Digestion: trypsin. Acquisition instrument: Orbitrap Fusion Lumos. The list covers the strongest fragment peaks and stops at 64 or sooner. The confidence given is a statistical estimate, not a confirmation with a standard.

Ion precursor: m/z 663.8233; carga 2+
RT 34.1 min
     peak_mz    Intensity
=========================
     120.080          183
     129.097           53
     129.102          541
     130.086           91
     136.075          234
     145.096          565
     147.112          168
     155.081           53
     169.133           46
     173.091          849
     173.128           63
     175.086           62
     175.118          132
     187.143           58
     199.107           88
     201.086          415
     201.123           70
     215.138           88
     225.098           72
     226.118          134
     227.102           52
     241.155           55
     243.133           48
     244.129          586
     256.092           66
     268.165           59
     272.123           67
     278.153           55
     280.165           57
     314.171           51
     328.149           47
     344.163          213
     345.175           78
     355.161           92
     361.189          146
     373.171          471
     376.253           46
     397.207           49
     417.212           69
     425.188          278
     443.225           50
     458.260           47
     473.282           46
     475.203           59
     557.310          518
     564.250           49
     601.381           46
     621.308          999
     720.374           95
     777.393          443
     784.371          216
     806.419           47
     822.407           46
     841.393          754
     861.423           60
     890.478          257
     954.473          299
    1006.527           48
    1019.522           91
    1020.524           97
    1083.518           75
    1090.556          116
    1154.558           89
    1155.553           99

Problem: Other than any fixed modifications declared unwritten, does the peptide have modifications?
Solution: Yes, the peptide bears oxidation on M10.

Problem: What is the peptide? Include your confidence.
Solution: TAAEIGYPVM(+15.99)MK
Conf.: probable
Runners-up: TAAEIGYPVMM(+15.99)K (outside chance)

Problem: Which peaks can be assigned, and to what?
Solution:
129.102	y1-H2O
130.086	y1-NH3
136.075	imm(Y)
145.096	a2
147.112	y1
155.081	b2-H2O
173.091	b2
201.086	AE internal
215.138	EI-CO internal
226.118	b3-H2O
243.133	EI internal
244.129	b3
272.123	AAE internal
278.153	y2
314.171	AEI internal
344.163	PVM(+15.99) internal
345.175	a4
355.161	b4-H2O
361.189	y3-CH4SO
373.171	b4
417.212	GYPV internal
425.188	y3
475.203	PVM(+15.99)M internal
557.310	y5-CH4SO
621.308	y5
720.374	y6-CH4SO
777.393	y7-CH4SO
784.371	y6
841.393	y7
890.478	y8-CH4SO
954.473	y8
1019.522	y9-CH4SO
1020.524	y9-CH4SO isotope
1083.518	y9
1090.556	y10-CH4SO
1154.558	y10
1155.553	y10 isotope

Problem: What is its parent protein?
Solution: Biotin carboxylase (Fjoh_0644, A5FM87), residues 147 to 158.

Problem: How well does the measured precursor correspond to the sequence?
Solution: Referenced to the computed m/z of 663.8252, the error is -2.9 ppm.

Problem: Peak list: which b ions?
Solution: b2, b3 and b4.

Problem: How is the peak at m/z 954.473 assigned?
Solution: m/z 954.473 is labelled y8, which refers to the last 8 residues (IGYPVMMK), charge 1+.